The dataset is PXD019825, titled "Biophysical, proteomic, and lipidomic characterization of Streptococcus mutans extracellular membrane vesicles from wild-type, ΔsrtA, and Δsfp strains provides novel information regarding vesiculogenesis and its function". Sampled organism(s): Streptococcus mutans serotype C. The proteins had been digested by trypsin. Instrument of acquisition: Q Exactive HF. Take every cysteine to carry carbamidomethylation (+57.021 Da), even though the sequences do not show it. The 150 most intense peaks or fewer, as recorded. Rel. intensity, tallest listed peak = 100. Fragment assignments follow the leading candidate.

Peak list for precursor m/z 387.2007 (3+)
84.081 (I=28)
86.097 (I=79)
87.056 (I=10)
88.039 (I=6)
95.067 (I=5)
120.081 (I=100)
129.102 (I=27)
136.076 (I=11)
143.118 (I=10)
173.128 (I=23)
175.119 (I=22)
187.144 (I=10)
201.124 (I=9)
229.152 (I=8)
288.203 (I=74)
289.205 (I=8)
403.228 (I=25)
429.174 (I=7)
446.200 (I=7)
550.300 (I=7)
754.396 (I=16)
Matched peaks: 84.081: imm(K-NH3), 86.097: imm(L/I), 87.056: a(1), 88.039: imm(D), 120.081: imm(F), 136.076: imm(Y), 175.119: y(1), 288.203: y(2), 289.205: y(2) M+1, 403.228: y(3), 446.200: b(4)-NH3, 550.300: y(4), 754.396: y(6)
Proposed sequence: NYKGFFDIR (confidence 99%)
Mods: none; Error: -1.7 ppm; Share of listed intensity explained: 80%; Backbone bonds with an ion: 5 of 8; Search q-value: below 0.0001; Order taken from the database: N1-K3, G4-F5